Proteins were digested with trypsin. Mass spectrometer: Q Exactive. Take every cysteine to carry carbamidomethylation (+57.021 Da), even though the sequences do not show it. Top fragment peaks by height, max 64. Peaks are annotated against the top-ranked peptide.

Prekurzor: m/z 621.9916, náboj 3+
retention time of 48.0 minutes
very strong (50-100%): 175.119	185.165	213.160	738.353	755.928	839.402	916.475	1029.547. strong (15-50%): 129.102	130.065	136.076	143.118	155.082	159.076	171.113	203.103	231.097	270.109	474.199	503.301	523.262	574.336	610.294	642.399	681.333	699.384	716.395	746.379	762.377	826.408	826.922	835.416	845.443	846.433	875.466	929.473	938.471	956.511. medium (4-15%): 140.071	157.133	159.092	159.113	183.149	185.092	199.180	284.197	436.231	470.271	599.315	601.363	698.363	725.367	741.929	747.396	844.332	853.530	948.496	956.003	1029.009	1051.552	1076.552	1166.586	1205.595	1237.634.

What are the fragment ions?
y1 +R	175.119
y6	698.363
y7 +H	835.416
y8 +L	948.496
y9 +Q	1076.552
y10 +E	1205.595
y12++ +ML	725.367
y14++ +AM	826.408
b2 +IV	213.160
b3 +A	284.197
b8	916.475
b9 +L	1029.547
b10 +H	1166.586
b15++	845.443
y6-NH3	681.333
a2	185.165

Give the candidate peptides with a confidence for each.
IVAMMLEQLHLESGHR, very strong

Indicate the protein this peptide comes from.
Protein-L-isoaspartate O-methyltransferase (pcm, Q0RMA8), residues 81 to 96.

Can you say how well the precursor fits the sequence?
The m/z should be 621.9904 in theory, so the error is +1.9 ppm.

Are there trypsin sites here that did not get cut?
None were missed.

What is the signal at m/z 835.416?
Ion: y7. m/z: 835.416. Corresponds to the last 7 residues (HLESGHR), charge 1+.